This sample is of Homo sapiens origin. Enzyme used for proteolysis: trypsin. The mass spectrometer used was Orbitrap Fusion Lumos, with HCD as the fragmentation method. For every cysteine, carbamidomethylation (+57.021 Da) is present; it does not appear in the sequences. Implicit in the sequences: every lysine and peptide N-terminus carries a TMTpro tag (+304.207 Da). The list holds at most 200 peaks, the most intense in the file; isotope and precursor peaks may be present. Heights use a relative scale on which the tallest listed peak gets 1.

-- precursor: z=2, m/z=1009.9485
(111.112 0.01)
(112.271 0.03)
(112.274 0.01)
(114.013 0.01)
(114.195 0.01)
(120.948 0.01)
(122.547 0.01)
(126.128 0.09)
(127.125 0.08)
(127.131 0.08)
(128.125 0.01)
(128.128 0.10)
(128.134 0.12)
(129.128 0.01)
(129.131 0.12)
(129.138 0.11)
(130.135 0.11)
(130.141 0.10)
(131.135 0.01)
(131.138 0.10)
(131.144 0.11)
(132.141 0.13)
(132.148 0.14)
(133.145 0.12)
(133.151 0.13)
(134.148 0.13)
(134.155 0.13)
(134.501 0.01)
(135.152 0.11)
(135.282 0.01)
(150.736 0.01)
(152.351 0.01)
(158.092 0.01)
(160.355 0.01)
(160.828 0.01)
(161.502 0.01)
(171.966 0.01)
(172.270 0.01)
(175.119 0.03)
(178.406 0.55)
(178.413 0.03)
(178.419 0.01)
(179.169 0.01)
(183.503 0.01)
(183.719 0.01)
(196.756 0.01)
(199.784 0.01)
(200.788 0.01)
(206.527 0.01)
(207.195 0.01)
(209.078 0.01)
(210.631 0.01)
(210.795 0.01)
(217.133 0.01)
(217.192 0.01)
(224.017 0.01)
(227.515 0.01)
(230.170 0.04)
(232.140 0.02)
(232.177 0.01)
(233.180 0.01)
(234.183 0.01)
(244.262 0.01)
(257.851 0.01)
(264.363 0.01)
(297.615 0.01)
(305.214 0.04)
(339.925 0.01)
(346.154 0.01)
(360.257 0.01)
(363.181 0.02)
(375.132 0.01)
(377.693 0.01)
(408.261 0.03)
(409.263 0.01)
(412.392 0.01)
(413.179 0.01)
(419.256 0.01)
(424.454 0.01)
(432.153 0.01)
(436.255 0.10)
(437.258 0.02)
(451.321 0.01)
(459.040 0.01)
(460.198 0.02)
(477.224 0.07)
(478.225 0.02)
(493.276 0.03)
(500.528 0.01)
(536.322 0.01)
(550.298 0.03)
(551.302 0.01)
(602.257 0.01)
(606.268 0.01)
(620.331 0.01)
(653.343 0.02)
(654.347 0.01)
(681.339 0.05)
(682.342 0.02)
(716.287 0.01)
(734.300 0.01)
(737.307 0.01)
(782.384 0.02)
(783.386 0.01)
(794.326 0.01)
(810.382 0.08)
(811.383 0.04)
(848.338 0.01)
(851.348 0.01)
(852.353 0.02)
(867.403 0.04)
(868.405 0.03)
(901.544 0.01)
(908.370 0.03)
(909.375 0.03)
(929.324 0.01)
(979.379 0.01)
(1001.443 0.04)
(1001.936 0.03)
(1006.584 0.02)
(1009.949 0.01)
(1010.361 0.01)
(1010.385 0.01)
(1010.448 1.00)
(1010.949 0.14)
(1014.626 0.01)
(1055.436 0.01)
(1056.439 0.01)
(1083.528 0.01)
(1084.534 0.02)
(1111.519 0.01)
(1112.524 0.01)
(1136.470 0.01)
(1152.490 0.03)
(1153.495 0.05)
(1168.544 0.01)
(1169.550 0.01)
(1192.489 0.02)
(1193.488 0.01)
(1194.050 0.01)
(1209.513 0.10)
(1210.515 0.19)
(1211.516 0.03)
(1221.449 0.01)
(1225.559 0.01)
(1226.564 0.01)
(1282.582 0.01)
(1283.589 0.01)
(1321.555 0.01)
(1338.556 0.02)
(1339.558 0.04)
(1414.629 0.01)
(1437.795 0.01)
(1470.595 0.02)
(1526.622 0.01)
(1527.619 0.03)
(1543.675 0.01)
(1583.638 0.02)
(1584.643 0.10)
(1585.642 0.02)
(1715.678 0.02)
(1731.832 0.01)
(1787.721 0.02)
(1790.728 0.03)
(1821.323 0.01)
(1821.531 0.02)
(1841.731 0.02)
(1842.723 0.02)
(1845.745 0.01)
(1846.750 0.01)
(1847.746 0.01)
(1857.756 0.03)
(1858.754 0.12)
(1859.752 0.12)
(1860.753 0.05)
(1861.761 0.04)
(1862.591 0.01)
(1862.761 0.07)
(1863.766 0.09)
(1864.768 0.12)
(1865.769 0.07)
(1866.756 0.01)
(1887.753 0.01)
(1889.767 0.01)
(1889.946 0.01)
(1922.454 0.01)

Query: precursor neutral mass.
Taking the proton mass 1.00728 off the m/z and then multiplying by 2 gives 2017.882 Da.

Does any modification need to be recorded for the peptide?
No, there is none to report.

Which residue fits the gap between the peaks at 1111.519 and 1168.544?
The difference is 57.025, which corresponds to glycine (G), residue mass 57.021.

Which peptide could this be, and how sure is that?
{"MGGMEGPFGGGMENMGR": "99%"}

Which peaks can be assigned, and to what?
y1 = 175.12 | y2 = 232.14 | y3 = 363.18 | y4 = 477.22 | y5 = 606.27 | y6 = 737.31 | y7 = 794.33 | y8 = 851.35 | y9 = 908.37 | y10 = 1055.44 | y11 = 1152.49 | y12 = 1209.51 | y13 = 1338.56 | y15 = 1526.62 | y16 = 1583.64 | b1 = 436.26 | b2 = 493.28 | b3 = 550.30 | b4 = 681.34 | b5 = 810.38 | b6 = 867.40 | b8 = 1111.52 | b9 = 1168.54 | b10 = 1225.56 | b11 = 1282.58 | y1-NH3 = 158.09 | y3-NH3 = 346.15 | y4-NH3 = 460.20 | y12-NH3 = 1192.49 | a1 = 408.26 | a4 = 653.34 | a5 = 782.38 | a8 = 1083.53 | p++ = 1009.95 | internal MEN = 375.13 | internal GMEN = 432.15 | intact tag = 305.21 | reporter ion = 126.13 | reporter ion = 127.13 | reporter ion = 127.13 | reporter ion = 128.13 | reporter ion = 128.13 | reporter ion = 128.13 | reporter ion = 129.13 | reporter ion = 129.13 | reporter ion = 129.14 | reporter ion = 130.14 | reporter ion = 130.14 | reporter ion = 131.14 | reporter ion = 131.14 | reporter ion = 131.14 | reporter ion = 132.14 | reporter ion = 132.15 | reporter ion = 133.15 | reporter ion = 133.15 | reporter ion = 134.15 | reporter ion = 134.16 | reporter ion = 135.15 | a1 13C = 409.26 | b1 13C = 437.26 | y4 13C = 478.23 | b3 13C = 551.30 | a4 13C = 654.35 | b4 13C = 682.34 | a5 13C = 783.39 | b5 13C = 811.38 | b6 13C = 868.41 | y9 13C = 909.38 | b8 13C = 1112.52 | b9 13C = 1169.55 | y12-NH3 13C = 1193.49 | b10 13C = 1226.56

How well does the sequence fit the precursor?
Calculated m/z: 1009.9474; error: +1.1 ppm.

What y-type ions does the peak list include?
y1, y2, y3, y4, y5, y6, y7, y8, y9, y10, y11, y12, y13, y15 and y16.

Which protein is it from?
Heterogeneous nuclear ribonucleoprotein M (HNRNPM, P52272), residues 346 to 362.